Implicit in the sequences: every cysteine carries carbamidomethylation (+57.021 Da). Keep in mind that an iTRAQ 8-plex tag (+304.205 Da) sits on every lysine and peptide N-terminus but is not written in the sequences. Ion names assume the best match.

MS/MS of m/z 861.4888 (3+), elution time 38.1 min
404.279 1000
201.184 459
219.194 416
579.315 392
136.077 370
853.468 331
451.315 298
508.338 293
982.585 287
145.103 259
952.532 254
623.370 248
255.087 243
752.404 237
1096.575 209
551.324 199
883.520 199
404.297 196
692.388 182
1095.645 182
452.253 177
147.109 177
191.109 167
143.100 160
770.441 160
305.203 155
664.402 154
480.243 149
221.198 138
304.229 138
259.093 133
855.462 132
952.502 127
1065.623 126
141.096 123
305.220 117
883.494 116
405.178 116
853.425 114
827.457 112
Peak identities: y1 451.315; y2 508.338; y3 623.370; y4 752.404; y5 853.468; y6 952.532; y7 1065.623; b1 404.279; b5 770.441; b6 883.520; b7 982.585; internal PPN(deam)GL 480.243; internal PPN(deam)GLV 579.315; imm Y 136.077
Potential peptides:
1) VPPN(deam)GLVLYTGTIVTEDGK	probable, 95%
Elemental formula: C103[13C]14H192N26[15N]2O36 | Theoretical neutral mass: 2581.4464 Da | Bonds covered: 11 of 18 | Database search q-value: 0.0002

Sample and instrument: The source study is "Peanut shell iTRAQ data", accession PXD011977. The sample comes from Arachis hypogaea. Conditions of this sample: run type: fraction series; material: shell; extract: high-pH reversed-phase peptide fraction; itraq channels: mixed treatment conditions. Digestion of the proteins employed trypsin. The measurements were made on TripleTOF 5600.